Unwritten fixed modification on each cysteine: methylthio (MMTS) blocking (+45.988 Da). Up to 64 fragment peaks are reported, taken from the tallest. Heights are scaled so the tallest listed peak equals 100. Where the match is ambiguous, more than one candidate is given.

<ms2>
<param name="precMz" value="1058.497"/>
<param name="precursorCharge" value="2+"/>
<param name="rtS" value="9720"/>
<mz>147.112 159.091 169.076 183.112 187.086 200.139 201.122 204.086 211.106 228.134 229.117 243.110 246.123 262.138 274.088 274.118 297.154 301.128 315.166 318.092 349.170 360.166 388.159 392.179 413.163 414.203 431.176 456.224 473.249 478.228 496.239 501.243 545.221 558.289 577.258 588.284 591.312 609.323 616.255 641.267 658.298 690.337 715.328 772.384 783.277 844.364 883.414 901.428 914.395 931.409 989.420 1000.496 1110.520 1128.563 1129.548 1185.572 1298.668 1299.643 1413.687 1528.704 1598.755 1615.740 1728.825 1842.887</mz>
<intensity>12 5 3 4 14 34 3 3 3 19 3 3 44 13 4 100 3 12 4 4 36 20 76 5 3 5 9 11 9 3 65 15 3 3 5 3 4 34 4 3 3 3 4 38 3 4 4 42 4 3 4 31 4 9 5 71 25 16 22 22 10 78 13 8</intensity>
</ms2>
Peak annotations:
147.112 y1
262.138 y2
349.170 y3
496.239 y4
609.323 y5
772.384 y6
901.428 y7
1000.496 y8
1128.563 y9
1185.572 y10
1298.668 y11
1413.687 y12
1528.704 y13
1615.740 y14
1728.825 y15
274.118 b2
388.159 b3
501.243 b4
931.409 b8
478.228 y4-H2O
591.312 y5-H2O
883.414 y7-H2O
914.395 b8-NH3
246.123 a2
360.166 a3
473.249 a4
183.112 int(IS-H2O)
200.139 int(NI-CO)
201.122 int(IS)
228.134 int(NI)
229.117 int(DL)
297.154 int(NIS-H2O)
301.128 int(WN)
315.166 int(NIS)
318.092 int(SDD)
392.179 int(VEY)
431.176 int(ISDD)
159.091 imm W
Hits:
1. SWNISDDLGQVEYIFSDK (0.99)
PTMs: none
Chemical formula: C95H138N22O33
Matched intensity: 87%
Bonds covered: 16 of 17
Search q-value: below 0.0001
Protein: Phospholipid-transporting ATPase DNF1 (DNF1, P32660)
Order taken from the database: S1-W2

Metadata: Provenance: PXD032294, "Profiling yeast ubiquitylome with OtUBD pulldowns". The biological material was derived from Saccharomyces cerevisiae. Experimental condition: material: whole cell lysate, affinity pulldown eluate; medium: YPD; time: mid-exponential phase. Proteolysis: trypsin. Run on Q Exactive.